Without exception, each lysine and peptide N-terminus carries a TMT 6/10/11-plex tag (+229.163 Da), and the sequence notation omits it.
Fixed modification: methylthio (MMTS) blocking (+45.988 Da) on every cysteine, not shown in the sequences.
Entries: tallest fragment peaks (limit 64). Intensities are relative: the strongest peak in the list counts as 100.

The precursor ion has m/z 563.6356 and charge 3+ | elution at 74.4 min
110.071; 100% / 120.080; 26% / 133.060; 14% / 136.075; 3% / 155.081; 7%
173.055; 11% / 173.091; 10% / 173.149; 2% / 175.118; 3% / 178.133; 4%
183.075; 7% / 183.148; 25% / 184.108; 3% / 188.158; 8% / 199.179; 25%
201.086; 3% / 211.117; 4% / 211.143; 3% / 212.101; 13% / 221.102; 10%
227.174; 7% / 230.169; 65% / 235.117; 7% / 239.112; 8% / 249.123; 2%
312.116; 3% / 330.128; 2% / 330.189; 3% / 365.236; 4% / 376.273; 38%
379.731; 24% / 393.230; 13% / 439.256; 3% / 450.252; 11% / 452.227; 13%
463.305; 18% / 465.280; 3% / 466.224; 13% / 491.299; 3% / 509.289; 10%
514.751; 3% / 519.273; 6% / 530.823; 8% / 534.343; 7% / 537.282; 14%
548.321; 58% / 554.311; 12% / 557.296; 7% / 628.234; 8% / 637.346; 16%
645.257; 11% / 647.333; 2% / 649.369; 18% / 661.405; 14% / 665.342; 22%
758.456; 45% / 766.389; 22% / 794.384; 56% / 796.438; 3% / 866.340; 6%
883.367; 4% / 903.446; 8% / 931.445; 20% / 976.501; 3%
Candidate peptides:
- YGSQEHPIGDK - confident, 99%
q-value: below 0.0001; Observed mass: 1687.885 Da; Residues whose order the peaks leave open: none
Assignments: Imm-H 110.071, Imm-Y 136.075, int. GD 173.055, int. PI-CO 183.148, int. PI 211.143, tag ion 230.169, int. HP 235.117, a1 365.236, y1 376.273, y5^2 379.731, b1 393.230, y6-H2O^2 439.256, b2 450.252, b6^2 466.224, y2 491.299, a3 509.289, b7^2 514.751, b3-H2O 519.273, b3 537.282, y3 548.321, a4 637.346, b4-H2O 647.333, y4 661.405, b4 665.342, y5 758.456, a5 766.389, b5 794.384, a6 903.446, b6 931.445

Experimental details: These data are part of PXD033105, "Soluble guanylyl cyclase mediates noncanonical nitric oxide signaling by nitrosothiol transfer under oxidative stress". Species in the dataset: Mus musculus and Rattus norvegicus. The study asks how soluble guanylyl cyclase (GC1) alpha subunit transfers nitrosothiols to other proteins (transnitrosation) under oxidative stress, including to oxidized thioredoxin 1 and RhoA. Cysteine S-nitrosation targets were identified by TMT-labelled quantitative proteomics with biotin-switch enrichment of modified peptides. Digestion of the proteins employed trypsin. Mass spectrometer: Q Exactive HF.